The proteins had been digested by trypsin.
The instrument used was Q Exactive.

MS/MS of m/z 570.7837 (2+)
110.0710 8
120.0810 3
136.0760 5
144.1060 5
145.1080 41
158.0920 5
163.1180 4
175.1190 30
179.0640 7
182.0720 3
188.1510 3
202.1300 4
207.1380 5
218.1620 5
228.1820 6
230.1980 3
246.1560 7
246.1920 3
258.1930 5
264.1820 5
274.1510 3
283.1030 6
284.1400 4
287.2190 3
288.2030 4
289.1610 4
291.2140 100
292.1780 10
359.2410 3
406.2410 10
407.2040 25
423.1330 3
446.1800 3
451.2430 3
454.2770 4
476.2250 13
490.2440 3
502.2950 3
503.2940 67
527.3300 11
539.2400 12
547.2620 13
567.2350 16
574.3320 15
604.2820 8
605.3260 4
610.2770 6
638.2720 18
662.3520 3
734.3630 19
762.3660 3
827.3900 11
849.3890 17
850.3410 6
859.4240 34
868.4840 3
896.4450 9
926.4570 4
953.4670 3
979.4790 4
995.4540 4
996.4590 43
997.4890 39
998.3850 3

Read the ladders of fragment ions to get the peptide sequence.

Precursor m/z = 570.7837, charge = 2+, neutral mass = 1139.553 Da.

Starting from water plus a proton (19.018), the y series reads from the C-terminus:
y1 291.2140: +272.1962 = K(+144.10)
y2 406.2410: +115.0270 = D
y3 503.2940: +97.0530 = P
y4 574.3320: +71.0380 = A
y5 734.3630: +160.0310 = C(+57.02)
y6 849.3890: +115.0260 = D
Beyond the last y ion, up to the whole peptide (MH+): 291.17 = F with the terminal +144.10

The b-ion series, read from the N-terminus, with a start of 1.007 (one proton):
b1 292.1780: +291.1707 = F with the terminal +144.10
b2 407.2040: +115.0260 = D
b3 567.2350: +160.0310 = C(+57.02)
b4 638.2720: +71.0370 = A
From the last b ion up to MH+ less water: 484.28 = a gap of unknown composition

Record: peptide [iTRAQ4plex]-FDC[Carbamidomethyl]APDK[iTRAQ4plex], matched; mass 1139.552 Da, calculated.

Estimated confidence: 0.99
What each peak is: 291.21: y1, 406.24: y2, 503.29: y3, 574.33: y4, 734.36: y5, 849.39: y6, 292.18: b1, 407.20: b2, 567.24: b3, 638.27: b4, 264.18: a1, 539.24: a3, 610.28: a4, 120.08: imm(F), 145.11: cleaved tag